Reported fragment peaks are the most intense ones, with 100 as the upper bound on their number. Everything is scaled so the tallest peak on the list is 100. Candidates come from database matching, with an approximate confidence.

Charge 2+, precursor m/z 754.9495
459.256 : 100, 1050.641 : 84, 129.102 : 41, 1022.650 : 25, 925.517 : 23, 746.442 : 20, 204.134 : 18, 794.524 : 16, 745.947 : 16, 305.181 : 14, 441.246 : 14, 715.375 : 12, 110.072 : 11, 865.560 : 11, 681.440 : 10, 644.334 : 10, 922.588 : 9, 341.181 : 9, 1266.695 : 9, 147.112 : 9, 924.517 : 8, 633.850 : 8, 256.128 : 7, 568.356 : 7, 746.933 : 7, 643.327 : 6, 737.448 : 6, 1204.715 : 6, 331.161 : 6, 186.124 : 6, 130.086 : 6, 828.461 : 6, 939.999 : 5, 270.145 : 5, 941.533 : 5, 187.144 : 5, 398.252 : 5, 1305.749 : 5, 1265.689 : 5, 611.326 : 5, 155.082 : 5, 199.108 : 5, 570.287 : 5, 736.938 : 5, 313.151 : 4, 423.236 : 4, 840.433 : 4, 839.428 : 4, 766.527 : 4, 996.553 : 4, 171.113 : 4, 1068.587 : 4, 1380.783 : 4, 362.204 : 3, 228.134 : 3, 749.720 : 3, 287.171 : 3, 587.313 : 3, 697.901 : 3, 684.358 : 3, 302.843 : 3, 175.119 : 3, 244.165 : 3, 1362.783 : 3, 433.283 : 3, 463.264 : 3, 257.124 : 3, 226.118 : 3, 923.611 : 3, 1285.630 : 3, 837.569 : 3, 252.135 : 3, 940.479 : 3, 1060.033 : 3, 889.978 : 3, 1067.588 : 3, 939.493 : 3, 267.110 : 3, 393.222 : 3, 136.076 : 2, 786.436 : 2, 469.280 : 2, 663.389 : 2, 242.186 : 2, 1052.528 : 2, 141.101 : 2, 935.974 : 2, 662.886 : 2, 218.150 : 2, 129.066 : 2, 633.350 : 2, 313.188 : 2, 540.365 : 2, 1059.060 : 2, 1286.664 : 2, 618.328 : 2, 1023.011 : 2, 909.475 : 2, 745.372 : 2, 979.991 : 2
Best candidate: IAGRAVLIAGQPGTGK [near certain]
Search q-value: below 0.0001
Measured neutral mass: 1507.884 Da
Residues the ladder does not order: I1-A2, G3-R4, A5-V6
Fragment assignments:
y1 +K 147.11
y2 +G 204.13
y3 +T 305.18
y4 +G 362.20
y5 +P 459.26
y6 +Q 587.31
y7 +G 644.33
y8 +A 715.38
y9 +I 828.46
y10 +L 941.53
y14++ 662.89
b4 398.25
b6 +AV 568.36
b7 +L 681.44
b8 +I 794.52
b9 +A 865.56
b9++ 433.28
b10 +G 922.59
b11 +Q 1050.64
b13 +PG 1204.72
b15 +TG 1362.78
y1-H2O 129.10
y1-NH3 130.09
y2-H2O 186.12
y3-H2O 287.17
y5-H2O 441.25
y6-NH3 570.29
y10-NH3 924.52
a8 766.53
a9 837.57
a11 1022.65
prec-H2O++ 745.95
int(AG) 129.07
int(PG) 155.08
int(AV) 171.11
int(QP) 226.12
int(PGT) 256.13
int(AGQ) 257.12
int(PGTG) 313.15
y14++ isotope 663.39
prec-H2O++ isotope 746.44

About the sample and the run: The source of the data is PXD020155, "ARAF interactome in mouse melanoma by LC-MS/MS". The sample originates from Mus musculus. Recorded for this sample: strain: NRAS-mutated mouse melanoma cells; material: cultured melanoma cells; medium: HAM F-12 with 10% fetal bovine serum; extract: anti-ARAF immunoprecipitation, on-bead tryptic digest. The peptides come from proteins digested with trypsin. Setup: Q Exactive HF-X, HCD.